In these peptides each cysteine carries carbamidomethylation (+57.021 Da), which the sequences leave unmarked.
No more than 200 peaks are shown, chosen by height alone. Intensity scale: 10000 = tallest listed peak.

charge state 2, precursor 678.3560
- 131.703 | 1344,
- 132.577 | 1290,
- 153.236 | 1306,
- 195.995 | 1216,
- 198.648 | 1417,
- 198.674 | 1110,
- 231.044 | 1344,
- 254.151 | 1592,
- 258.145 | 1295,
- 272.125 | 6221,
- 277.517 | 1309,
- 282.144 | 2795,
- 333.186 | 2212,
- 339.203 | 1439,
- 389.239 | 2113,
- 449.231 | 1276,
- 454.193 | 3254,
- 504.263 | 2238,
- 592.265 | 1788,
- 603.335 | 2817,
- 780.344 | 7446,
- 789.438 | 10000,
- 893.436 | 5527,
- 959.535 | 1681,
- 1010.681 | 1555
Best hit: [Gln->pyro-Glu]-QAVDGLSVVDLEK (prob. 99%)
PTMs: cyclisation to pyroglutamate on the N-terminus
Intensity explained: 52%
Bonds covered: 7 of 12
Matched peaks: 789.438 y7+ | 272.125 internal VDG | 454.193 b5+ | 603.335 y5+ | 282.144 b3+ | 504.263 y4+ | 389.239 y3+ | 959.535 y9+ | 254.151 a3+ | 258.145 y2-H2O+

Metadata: The sample comes from Verticillium dahliae JR2. Experimental condition: strain: JR2; material: mycelium; medium: potato dextrose medium; time: 72 h growth; extract: GFP-Trap affinity pull-down. Protease used: trypsin. Spectrometer: Q Exactive HF. The software merged each recognised isotope cluster into one peak at charge 1.